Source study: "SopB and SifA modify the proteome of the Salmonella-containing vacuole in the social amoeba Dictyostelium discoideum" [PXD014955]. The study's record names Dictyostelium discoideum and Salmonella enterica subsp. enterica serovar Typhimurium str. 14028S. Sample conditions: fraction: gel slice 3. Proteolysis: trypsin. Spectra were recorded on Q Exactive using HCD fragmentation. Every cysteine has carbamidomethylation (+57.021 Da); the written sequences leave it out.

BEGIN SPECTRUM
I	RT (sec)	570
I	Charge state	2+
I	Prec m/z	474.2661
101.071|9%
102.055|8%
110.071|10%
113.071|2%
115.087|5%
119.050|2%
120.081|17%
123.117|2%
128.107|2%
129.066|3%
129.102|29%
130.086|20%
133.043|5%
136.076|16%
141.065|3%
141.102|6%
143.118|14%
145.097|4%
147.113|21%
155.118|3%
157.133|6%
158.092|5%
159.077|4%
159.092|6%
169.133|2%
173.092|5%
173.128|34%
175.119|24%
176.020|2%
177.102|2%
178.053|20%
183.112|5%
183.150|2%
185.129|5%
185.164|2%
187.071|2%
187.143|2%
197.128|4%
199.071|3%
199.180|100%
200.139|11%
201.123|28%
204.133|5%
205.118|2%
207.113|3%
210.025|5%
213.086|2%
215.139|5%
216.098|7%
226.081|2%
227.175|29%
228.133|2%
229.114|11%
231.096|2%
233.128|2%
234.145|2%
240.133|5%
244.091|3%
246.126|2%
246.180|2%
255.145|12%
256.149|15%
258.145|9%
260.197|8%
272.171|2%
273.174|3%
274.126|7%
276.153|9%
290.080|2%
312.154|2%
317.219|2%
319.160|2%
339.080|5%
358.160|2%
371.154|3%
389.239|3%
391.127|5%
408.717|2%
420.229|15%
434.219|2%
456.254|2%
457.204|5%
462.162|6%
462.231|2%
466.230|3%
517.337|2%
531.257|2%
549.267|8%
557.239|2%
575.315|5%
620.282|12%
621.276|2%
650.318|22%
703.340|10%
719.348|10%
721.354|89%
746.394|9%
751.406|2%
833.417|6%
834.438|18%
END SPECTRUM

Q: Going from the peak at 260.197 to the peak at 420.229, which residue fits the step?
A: That is a gap of 160.032, so it matches cysteine (C) with carbamidomethylation (residue mass 160.031).

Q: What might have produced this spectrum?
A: LLATECLK (99%)

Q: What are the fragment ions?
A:
  147.113 y1
  260.197 y2
  420.229 y3
  549.267 y4
  650.318 y5
  721.354 y6
  834.438 y7
  227.175 b2
  129.102 y1-H2O
  130.086 y1-NH3
  531.257 y4-H2O
  703.340 y6-H2O
  408.717 y7-H2O++
  199.180 a2
  391.127 internal TEC
  462.162 internal ATEC
  102.055 imm(E)
  133.043 imm(C(cam))